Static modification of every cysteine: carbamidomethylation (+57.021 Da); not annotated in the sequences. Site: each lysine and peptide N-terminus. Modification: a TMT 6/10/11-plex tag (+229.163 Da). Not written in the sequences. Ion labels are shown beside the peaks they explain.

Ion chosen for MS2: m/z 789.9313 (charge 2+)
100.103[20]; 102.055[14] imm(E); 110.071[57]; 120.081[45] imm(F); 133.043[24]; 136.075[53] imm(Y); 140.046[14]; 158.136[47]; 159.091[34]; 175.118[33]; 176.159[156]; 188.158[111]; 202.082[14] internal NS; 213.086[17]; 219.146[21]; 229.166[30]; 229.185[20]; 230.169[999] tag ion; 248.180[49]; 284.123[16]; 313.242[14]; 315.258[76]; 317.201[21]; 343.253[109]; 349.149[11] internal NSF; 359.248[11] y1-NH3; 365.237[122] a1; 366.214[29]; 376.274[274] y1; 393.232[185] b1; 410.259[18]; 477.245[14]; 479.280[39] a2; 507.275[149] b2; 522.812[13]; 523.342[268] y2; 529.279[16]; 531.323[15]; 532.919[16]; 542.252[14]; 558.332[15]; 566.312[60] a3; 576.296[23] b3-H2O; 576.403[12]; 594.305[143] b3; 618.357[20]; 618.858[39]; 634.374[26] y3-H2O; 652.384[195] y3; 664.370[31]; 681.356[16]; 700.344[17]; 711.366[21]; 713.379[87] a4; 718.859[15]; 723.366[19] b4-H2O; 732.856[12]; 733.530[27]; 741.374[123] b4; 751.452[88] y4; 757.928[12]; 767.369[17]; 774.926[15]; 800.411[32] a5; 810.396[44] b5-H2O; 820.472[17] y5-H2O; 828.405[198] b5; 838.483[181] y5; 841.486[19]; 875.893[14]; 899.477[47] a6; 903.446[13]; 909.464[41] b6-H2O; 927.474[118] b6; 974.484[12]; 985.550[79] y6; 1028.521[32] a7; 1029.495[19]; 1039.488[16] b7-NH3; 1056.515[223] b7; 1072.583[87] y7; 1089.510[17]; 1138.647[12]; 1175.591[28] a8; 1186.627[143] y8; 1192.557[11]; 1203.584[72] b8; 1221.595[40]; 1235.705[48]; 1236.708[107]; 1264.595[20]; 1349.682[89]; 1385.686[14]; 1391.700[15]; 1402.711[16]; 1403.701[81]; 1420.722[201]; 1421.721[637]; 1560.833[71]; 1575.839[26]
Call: YNSFSVEFK - 99%
Mods: only the fixed ones; Elemental formula: C69[13C]8H113N13[15N]2O20; Calculated monoisotopic mass: 1577.8495 Da; Error: -0.9 ppm; Bond coverage: 8 of 8; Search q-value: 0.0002; Order not shown by the fragments: none

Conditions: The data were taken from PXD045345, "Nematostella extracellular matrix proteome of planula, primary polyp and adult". Organism: Nematostella vectensis. Conditions of this sample: material: decellularized mesoglea (extracellular matrix). enzyme=trypsin. Instrument for these spectra: Q Exactive.